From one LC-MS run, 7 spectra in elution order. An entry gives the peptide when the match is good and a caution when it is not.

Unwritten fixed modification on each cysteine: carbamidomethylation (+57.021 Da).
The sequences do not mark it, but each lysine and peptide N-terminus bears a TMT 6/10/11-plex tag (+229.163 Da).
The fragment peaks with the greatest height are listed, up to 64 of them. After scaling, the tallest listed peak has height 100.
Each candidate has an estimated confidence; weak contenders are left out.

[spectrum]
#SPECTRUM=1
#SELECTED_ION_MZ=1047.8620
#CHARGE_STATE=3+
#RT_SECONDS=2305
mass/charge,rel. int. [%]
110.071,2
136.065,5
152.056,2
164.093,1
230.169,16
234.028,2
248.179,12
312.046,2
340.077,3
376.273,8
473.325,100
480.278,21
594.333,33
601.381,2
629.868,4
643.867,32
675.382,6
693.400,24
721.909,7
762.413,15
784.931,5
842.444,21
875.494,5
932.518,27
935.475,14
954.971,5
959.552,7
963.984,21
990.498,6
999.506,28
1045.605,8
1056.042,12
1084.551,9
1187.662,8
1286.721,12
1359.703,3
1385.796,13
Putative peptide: QKEDVEVVGGS[Phospho]DGEGAIGLSSDPK picked at isotope +1, 99%
Monoisotopic mass: 3139.5895 Da
Bonds covered: 12 of 23
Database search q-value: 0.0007
Protein: Anaphase-promoting complex subunit CDC26 (CDC26, Q8NHZ8)
Peak identities: 230.169 (tag ion) | 376.273 (y1) | 473.325 (y2) | 480.278 (b4++) | 594.333 (b6++) | 643.867 (b7++) | 675.382 (y4) | 693.400 (b8++) | 721.909 (b9++) | 762.413 (y5) | 784.931 (b11-H3PO4++) | 842.444 (b12-H3PO4++) | 875.494 (y6) | 932.518 (y7) | 935.475 (b14-H3PO4++) | 959.552 (b4) | 963.984 (b15-H3PO4++) | 999.506 (b16-H3PO4++) | 1045.605 (y8) | 1056.042 (b17-H3PO4++) | 1084.551 (b18-H3PO4++) | 1187.662 (b6) | 1286.721 (b7) | 1385.796 (b8)

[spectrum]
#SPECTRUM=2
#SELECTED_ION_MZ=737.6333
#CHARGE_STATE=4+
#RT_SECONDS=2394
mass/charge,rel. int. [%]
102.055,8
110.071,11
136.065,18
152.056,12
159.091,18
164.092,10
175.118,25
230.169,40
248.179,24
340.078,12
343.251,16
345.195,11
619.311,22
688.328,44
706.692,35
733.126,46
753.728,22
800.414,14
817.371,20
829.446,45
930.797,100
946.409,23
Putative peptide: DVEDEETWIREKEPIAASTNR picked at isotope +1, 90%
Monoisotopic mass: 2945.5136 Da
Bonds covered: 8 of 20
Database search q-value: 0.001
Protein: Spectrin alpha chain, non-erythrocytic 1 (SPTAN1, Q13813)
Peak identities: 102.055 (imm(E)) | 159.091 (imm(W)) | 175.118 (y1) | 230.169 (tag ion) | 345.195 (b1) | 619.311 (y6) | 688.328 (b4) | 706.692 (b13+++) | 733.126 (precursor-NH3++++) | 753.728 (y17+++) | 800.414 (b16+++) | 817.371 (b5) | 829.446 (y8) | 946.409 (b6)

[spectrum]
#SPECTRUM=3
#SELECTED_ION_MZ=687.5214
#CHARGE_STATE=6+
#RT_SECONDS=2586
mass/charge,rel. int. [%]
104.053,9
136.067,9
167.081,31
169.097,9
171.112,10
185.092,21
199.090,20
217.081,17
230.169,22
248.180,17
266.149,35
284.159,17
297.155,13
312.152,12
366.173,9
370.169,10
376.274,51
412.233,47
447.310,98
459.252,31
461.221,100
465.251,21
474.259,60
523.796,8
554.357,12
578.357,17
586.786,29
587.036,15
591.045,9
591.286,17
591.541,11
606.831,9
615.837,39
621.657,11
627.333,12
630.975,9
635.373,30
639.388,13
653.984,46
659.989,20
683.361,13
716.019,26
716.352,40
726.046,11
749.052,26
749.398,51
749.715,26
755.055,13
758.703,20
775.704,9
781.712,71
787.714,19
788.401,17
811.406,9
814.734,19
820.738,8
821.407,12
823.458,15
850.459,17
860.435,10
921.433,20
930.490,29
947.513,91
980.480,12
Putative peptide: RVS[Phospho]GPDPKPGSNCSPAQSVLSEVPSVPTNGMAK picked at isotope +2, 65% / RVS[Phospho]GPDPKPGSN[Deamidated]CSPAQSVLSEVPSVPTNGMAK picked at isotope +1, 25% / RVS[Phospho]GPDPKPGSNCSPAQ[Deamidated]SVLSEVPSVPTNGMAK picked at isotope +1, 5%
Protein: Ubiquitin-like modifier-activating enzyme 1 (UBA1, P22314)
Peak identities under the best match: 104.053 (imm(M)) | 167.081 (SP-H2O internal) | 169.097 (PA internal) | 185.092 (SP internal) | 217.081 (SE internal) | 230.169 (tag ion) | 266.149 (VPS-H2O internal) | 284.159 (VPS internal) | 297.155 (PAQ internal) | 370.169 (PTNG internal) | 376.274 (y1) | 412.233 (b6-H3PO4++) | 447.310 (y2) | 459.252 (b8+++) | 461.221 (b6++) | 465.251 (y7-H2O++) | 474.259 (y7++) | 523.796 (y8++) | 554.357 (b3-H3PO4) | 606.831 (y10-H2O++) | 615.837 (y10++) | 630.975 (b13+++) | 635.373 (y4) | 639.388 (b8-H3PO4++) | 659.989 (b14+++) | 716.019 (b16+++) | 716.352 (b16+++ isotope) | 758.703 (b17+++) | 787.714 (b18+++) | 788.401 (b5-H2O) | 820.738 (b19+++) | 823.458 (b6-H3PO4) | 850.459 (y6) | 921.433 (b6) | 930.490 (y7-NH3) | 947.513 (y7) | 980.480 (b14-H2O++)

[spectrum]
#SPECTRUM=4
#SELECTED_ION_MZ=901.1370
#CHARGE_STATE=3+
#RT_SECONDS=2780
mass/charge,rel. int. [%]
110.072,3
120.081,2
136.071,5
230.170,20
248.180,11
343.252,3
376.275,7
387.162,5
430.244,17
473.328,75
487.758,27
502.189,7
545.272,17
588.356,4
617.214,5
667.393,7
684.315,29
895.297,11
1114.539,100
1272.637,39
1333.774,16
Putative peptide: LKEFLEDYDDDRDDPK picked at isotope +1, 99%
Monoisotopic mass: 2699.3899 Da
Bonds covered: 8 of 15
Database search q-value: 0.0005
Protein: RNA-binding protein 25 (RBM25, P49756)
Peak identities: 120.081 (imm(F)) | 230.170 (tag ion) | 343.252 (b1) | 376.275 (y1) | 387.162 (DDR internal) | 430.244 (y5++) | 473.328 (y2) | 487.758 (y6++) | 502.189 (DDDR internal) | 545.272 (y7++) | 588.356 (y3) | 667.393 (b7++) | 684.315 (y9++) | 1114.539 (b14++) | 1333.774 (b7)

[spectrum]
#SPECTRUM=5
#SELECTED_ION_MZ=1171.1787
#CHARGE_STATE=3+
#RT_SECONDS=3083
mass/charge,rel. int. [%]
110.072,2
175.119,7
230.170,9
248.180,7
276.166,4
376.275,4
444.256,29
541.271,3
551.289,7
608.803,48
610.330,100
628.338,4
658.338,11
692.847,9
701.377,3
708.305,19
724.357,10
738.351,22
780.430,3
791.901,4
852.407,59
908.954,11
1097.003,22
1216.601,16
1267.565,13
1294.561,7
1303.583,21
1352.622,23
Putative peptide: GREETVAEDVCIDLTCDSGS[Phospho]QAVPS[Phospho]PATR picked at isotope +2, 50% / GREETVAEDVCIDLTCDS[Phospho]GSQAVPS[Phospho]PATR picked at isotope +2, 35%
Protein: TP53-binding protein 1 (TP53BP1, Q12888)
Peak identities under the best match: 175.119 (y1) | 230.170 (tag ion) | 276.166 (y2) | 444.256 (y4) | 551.289 (b8++) | 608.803 (b9++) | 610.330 (y6-H3PO4) | 658.338 (b10++) | 701.377 (b4) | 708.305 (y6) | 738.351 (b11++) | 780.430 (y8-H3PO4) | 852.407 (b13++) | 908.954 (b14++) | 1097.003 (b17++) | 1216.601 (b9) | 1267.565 (b21-H3PO4++) | 1352.622 (b23-H3PO4++)

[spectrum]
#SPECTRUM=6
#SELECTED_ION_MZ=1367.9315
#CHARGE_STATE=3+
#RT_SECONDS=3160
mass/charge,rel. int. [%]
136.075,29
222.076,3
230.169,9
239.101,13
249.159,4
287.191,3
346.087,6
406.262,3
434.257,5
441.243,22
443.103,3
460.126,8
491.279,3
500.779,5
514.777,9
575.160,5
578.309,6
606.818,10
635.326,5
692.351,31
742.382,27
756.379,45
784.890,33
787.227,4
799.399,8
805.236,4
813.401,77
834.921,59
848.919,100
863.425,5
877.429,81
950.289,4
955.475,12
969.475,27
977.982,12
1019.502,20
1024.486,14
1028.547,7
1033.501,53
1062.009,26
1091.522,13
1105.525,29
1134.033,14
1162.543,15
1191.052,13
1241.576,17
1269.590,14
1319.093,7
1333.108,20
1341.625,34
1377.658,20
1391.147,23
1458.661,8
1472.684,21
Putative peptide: GFGSFRFPSGNQGGAGPSQGSGGGTGGSVYTEDNDDDLYG picked at isotope +1, 60% / GFGSFRFPSGNQGGAGPSQGSGGGTGGSVYTEDN[Deamidated]DDDLYG, 35%
Protein: Transitional endoplasmic reticulum ATPase (VCP, P55072)
Peak identities under the best match: 136.075 (imm(Y)) | 230.169 (tag ion) | 239.101 (y2) | 287.191 (b1) | 346.087 (DDD internal) | 406.262 (a2) | 434.257 (b2) | 441.243 (b6++) | 460.126 (DNDD internal) | 491.279 (b3) | 514.777 (b7++) | 578.309 (b4) | 606.818 (b9++) | 635.326 (b10++) | 692.351 (b11++) | 756.379 (b12++) | 784.890 (b13++) | 813.401 (b14++) | 848.919 (b15++) | 877.429 (b16++) | 969.475 (b18++) | 1024.486 (b19-H2O++) | 1028.547 (b7) | 1033.501 (b19++) | 1062.009 (b20++) | 1105.525 (b21++) | 1134.033 (b22++) | 1162.543 (b23++) | 1191.052 (b24++) | 1241.576 (b25++) | 1333.108 (b28-H2O++)

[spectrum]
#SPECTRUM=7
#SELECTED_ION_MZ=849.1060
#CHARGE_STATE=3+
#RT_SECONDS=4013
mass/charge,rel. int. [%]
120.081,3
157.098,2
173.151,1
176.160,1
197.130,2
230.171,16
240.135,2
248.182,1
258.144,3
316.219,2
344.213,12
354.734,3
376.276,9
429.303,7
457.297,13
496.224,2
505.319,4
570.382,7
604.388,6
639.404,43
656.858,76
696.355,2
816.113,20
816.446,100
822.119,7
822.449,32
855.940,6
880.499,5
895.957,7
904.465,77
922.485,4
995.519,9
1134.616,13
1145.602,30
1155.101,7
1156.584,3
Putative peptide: NIIS[Phospho]PPWDFREFEVEK picked at isotope +1, 99%
Monoisotopic mass: 2543.2867 Da
Bonds covered: 10 of 15
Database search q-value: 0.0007
Protein: Cell division cycle protein 16 homolog (CDC16, Q13042)
Peak identities: 120.081 (imm(F)) | 230.171 (tag ion) | 316.219 (a1) | 344.213 (b1) | 376.276 (y1) | 429.303 (a2) | 457.297 (b2) | 505.319 (y2) | 570.382 (b3) | 604.388 (y3) | 639.404 (b4-H3PO4) | 656.858 (y8++) | 816.113 (precursor-H3PO4+++) | 816.446 (precursor-H3PO4+++ isotope) | 855.940 (y11++) | 880.499 (y5) | 895.957 (y12-NH3++) | 904.465 (y12++) | 995.519 (y14-H3PO4++) | 1134.616 (b8-H3PO4)

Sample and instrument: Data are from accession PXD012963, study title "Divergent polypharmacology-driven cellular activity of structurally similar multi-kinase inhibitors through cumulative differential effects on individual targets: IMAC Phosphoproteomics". The sample was prepared from Homo sapiens. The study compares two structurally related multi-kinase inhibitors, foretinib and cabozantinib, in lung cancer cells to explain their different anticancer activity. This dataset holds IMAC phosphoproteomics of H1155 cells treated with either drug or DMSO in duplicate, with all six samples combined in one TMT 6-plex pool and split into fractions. The protein sample was treated with trypsin for digestion. The experiment used Q Exactive as its mass spectrometer.